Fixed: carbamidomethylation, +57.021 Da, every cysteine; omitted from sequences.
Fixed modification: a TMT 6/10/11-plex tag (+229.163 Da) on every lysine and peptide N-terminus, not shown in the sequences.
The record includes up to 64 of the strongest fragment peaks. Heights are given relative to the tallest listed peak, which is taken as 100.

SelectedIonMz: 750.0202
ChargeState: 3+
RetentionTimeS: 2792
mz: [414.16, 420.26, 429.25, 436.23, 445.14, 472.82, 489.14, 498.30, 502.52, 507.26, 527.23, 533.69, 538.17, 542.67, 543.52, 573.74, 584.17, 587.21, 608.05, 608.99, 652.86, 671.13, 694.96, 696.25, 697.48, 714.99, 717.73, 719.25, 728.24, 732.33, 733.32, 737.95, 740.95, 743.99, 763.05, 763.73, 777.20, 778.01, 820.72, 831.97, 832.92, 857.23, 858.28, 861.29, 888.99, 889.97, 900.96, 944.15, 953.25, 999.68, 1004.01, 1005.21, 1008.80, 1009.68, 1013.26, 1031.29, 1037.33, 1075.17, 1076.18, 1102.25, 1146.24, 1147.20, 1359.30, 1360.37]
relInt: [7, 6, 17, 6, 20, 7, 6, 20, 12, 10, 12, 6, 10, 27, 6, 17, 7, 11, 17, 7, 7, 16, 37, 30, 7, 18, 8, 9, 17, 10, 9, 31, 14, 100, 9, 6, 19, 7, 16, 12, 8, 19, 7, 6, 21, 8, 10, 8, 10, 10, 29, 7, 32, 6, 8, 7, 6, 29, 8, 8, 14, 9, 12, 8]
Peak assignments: precursor-18^3 at 743.99, y6 at 694.96, b19^2 at 1008.80, y14^2 at 696.25, y9 at 1004.01, y10 at 1075.17, b10-18^2 at 542.67, y8 at 888.99, y8^2 at 445.14, b15^2 at 777.20, b7 at 857.23, y11^2 at 573.74, y5 at 608.05, b6 at 728.24, b16^2 at 820.72, b5 at 671.13, y11 at 1146.24, y7 at 831.97, y9^2 at 502.52, b3 at 527.23, b13 at 1359.30, b11^2 at 587.21, b17^2 at 900.96, y20^2 at 953.25, b19-18^2 at 999.68, y10^2 at 538.17, y11 isotope at 1147.20, b13 isotope at 1360.37, b10 at 1102.25, b9-18 at 1013.26, y10 isotope at 1076.18, b8 or b18^2 at 944.15, y8 isotope at 889.97, y13^2 at 652.86, b9 at 1031.29, b4 at 584.17, b7 isotope at 858.28, b2 at 414.16, y18^2 at 861.29, b20^2 at 1037.33
Rank 1: LALGSGESSAAADGHSCSEGR
Conf.: 99%
Could also be: nothing close
Modifications: only the fixed ones
Formula: C86[13C]4H147N28[15N]O36S
Calculated monoisotopic mass: 2247.0389 Da
Bond coverage: 19 of 20
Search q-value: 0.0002

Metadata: Taxon: Mus musculus. Lysates acetone precipitated, reduced, alkylated, trypsin digested, TMT labelled and mixed, high pH reversed-phase fractionated into 24 concatenated fractions; nanoLC C18 on Orbitrap Fusion Lumos in SPS-MS3 mode. Proteolysis was carried out with trypsin. The technique used to fragment the peptides was CID. Low-resolution MS/MS; allow 0.5 m/z on fragment masses.